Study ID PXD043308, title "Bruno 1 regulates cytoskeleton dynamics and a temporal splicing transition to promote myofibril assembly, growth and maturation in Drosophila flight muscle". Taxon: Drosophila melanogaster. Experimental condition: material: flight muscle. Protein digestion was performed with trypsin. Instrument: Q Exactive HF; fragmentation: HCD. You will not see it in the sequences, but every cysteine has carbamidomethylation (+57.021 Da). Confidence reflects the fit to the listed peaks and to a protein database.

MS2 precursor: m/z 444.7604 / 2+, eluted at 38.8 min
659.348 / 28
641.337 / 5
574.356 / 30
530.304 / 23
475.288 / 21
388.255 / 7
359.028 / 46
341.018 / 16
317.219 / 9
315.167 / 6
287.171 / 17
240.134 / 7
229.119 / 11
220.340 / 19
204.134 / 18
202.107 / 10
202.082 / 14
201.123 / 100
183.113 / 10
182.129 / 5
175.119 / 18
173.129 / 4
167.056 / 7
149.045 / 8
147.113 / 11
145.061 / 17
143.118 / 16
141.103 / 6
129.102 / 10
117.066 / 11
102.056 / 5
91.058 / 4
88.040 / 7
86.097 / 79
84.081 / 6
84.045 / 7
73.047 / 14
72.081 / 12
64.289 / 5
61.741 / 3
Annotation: y1 at 147.113; y2 at 204.134; y3 at 317.219; y4 at 388.255; y5 at 475.288; y6 at 574.356; b2 at 145.061; b3 at 202.082; b4 at 315.167; y1-H2O at 129.102; a2 at 117.066; a4 at 287.171; immonium V at 72.081; immonium K-NH3 at 84.081; immonium L/I at 86.097
First choice: SGGIVSAIGK, secure, 99%
Mods: none
Molecular formula: C38H69N11O13
Theoretical neutral mass: 887.5076 Da
Precursor mass error: -1.6 ppm
Intensity explained: 41%
Cleavages seen: 8 of 9
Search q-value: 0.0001
Precursor neutral mass: 887.506 Da
Order not fixed by the main ion series: S1-G2